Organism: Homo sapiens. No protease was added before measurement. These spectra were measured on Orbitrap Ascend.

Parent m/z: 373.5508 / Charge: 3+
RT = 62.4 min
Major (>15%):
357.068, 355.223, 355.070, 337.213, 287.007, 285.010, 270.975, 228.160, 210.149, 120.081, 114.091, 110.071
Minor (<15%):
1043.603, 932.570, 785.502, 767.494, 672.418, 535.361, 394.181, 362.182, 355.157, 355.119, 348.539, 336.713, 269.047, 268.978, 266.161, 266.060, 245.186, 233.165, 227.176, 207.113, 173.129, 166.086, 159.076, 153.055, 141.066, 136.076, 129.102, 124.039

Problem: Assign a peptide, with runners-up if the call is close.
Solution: GEFLHKKLF
Match confidence: firm, 99%

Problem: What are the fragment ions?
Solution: immonium H = 110.071 | immonium F = 120.081 | a2 = 159.076 | y1 = 166.086 | y5++ = 336.713 | y4 = 535.361 | y5 = 672.418 | y6 = 785.502 | y7 = 932.570 | y8-H2O = 1043.603

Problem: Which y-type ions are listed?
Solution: y1, y4, y5, y6 and y7.

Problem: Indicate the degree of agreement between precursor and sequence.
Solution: The deviation from the calculated m/z of 373.5501 is +1.9 ppm.

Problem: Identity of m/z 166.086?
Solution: m/z 166.086, ion y1, the last residue (F), charge 1+.